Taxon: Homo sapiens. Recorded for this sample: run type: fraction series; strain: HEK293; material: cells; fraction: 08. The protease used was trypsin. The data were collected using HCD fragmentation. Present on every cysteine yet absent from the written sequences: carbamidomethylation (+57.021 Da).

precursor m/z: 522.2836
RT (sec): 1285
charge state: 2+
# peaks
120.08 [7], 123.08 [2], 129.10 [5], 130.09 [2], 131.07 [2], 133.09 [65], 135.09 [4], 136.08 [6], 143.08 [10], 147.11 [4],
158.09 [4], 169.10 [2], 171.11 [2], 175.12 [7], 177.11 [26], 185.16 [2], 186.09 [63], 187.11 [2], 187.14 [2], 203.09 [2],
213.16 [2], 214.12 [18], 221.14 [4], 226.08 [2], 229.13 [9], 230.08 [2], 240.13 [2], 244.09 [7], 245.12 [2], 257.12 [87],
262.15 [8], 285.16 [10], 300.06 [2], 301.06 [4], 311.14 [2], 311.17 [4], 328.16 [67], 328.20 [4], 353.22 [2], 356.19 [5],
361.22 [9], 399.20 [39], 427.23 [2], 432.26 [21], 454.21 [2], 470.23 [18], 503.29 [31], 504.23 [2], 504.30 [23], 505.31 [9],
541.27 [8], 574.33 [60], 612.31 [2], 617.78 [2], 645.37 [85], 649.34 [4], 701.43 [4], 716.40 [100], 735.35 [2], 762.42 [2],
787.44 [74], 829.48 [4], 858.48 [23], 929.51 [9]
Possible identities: {"(+43.01)-AAAAAAAAAVSR": "very high, 99%"}
Molecular formula: C42H74N16O15 | Calculated monoisotopic mass: 1042.5520 Da | Error: +0.7 ppm | Matched intensity: 77% | Protein: E3 ubiquitin-protein ligase ZFP91 (ZFP91, Q96JP5) | Protein positions: 59-70 | Taxon: Homo sapiens | Observed mass: 1042.553 Da | Residues the ladder does not order: none
Identified fragments:
  716.40 y8
  257.12 b3
  645.37 y7
  787.44 y9
  328.16 b4
  186.09 b2
  574.33 y6
  399.20 b5
  503.29 y5
  858.48 y10
  432.26 y4
  470.23 b6
  214.12 AAA internal
  285.16 AAAA internal
  143.08 AA internal
  361.22 y3
  929.51 y11
  229.13 a3
  262.15 y2
  541.27 b7
  175.12 y1
  158.09 a2
  169.10 VS-H2O internal
  612.31 b8
  245.12 y2-NH3
  187.11 VS internal
  171.11 AV internal